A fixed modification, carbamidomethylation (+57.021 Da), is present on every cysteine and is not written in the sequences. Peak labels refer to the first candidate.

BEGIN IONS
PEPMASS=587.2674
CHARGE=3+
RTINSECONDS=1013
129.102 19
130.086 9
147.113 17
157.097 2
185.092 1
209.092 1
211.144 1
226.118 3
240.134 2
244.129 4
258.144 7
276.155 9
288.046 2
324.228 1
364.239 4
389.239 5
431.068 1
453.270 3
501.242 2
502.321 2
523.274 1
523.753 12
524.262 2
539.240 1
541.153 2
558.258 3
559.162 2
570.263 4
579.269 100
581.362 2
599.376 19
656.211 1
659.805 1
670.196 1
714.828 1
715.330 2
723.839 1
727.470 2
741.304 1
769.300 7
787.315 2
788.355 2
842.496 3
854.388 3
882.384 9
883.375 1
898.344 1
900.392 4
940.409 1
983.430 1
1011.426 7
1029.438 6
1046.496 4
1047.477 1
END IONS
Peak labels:
524.262,y4
940.409,y7 +DWD
539.240,y8^2 +H
659.805,y10^2 +IQ
723.839,y11^2 +Q
788.355,y12^2 +E
558.258,y13^3 +P
185.092,b2 +SP
714.828,y11-H2O^2
715.330,y11-NH3^2
157.097,a2
Top candidate: SPEQIQHDWDHN(+0.98)PR, long shot

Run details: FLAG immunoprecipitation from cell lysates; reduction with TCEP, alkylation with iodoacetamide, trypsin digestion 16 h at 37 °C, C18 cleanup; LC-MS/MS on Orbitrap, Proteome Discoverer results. Recorded for this sample: organism: Mycobacterium smegmatis; material: cell lysate immunoprecipitate; treatment: anti-FLAG pull-down; time: 12 h growth. The enzyme used for digestion was trypsin. MS/MS on orbitrap, fragmentation by HCD.